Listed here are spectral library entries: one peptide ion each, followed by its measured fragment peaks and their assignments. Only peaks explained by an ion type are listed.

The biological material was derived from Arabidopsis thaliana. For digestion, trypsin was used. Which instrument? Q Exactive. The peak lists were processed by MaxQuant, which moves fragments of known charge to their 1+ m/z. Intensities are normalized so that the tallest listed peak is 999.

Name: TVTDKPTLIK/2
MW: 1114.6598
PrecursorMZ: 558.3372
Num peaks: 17
129.1017 88 y(1)-H2O
130.0857 41 y(1)-NH3
147.1120 98 y(1)
173.1277 413 a(2)
201.1224 143 b(2)
260.1957 48 y(2)
312.1891 19 PTL internal
345.1740 16 TDK internal
425.2740 19 PTLI internal
507.8106 37 y(9)++
553.3687 34 y(5)-H2O
571.3785 196 y(5)
699.4731 143 y(6)
814.4992 84 y(7)
856.4720 103 b(8)
915.5468 999 y(8)
1115.6583 324 precursor
Posterior probability: 99%